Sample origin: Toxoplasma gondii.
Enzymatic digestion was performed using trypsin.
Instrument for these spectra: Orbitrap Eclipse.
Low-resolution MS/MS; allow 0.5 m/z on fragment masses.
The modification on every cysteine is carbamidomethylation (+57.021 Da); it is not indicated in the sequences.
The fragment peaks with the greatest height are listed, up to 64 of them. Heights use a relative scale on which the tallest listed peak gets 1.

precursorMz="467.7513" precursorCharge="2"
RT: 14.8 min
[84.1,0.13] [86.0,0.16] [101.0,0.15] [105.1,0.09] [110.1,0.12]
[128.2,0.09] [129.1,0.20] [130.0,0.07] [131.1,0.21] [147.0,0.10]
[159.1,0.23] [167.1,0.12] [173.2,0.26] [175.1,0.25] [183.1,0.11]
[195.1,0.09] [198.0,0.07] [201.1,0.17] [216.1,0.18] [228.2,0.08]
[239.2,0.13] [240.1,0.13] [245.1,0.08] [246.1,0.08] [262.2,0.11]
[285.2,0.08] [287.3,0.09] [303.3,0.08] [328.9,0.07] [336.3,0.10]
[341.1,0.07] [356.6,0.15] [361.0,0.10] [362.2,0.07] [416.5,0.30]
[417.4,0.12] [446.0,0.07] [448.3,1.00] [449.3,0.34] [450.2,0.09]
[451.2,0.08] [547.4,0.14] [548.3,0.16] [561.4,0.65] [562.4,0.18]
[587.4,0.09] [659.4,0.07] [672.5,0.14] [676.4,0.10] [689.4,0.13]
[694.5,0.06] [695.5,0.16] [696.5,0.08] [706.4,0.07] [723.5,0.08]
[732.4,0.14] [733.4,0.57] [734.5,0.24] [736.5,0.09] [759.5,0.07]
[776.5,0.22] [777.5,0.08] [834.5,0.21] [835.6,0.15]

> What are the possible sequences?
ASSQISVSR, 99%

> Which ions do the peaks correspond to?
m/z 448.3: y4
m/z 561.4: y5
m/z 449.3: y4 M+1
m/z 175.1: y1
m/z 159.1: b2
m/z 776.5: y7
m/z 131.1: a2
m/z 562.4: y5 M+1
m/z 86.0: imm. L/I
m/z 732.4: a8
m/z 689.4: y6
m/z 262.2: y2
m/z 777.5: y7 M+1
m/z 228.2: b3-H2O
m/z 246.1: b3
m/z 245.1: y2-NH3
m/z 759.5: y7-NH3

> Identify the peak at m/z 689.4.
At m/z 689.4: y6, corresponding to the last 6 residues (QISVSR), charge 1+.

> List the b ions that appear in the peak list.
b2 and b3.

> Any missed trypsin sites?
Missed sites: 0.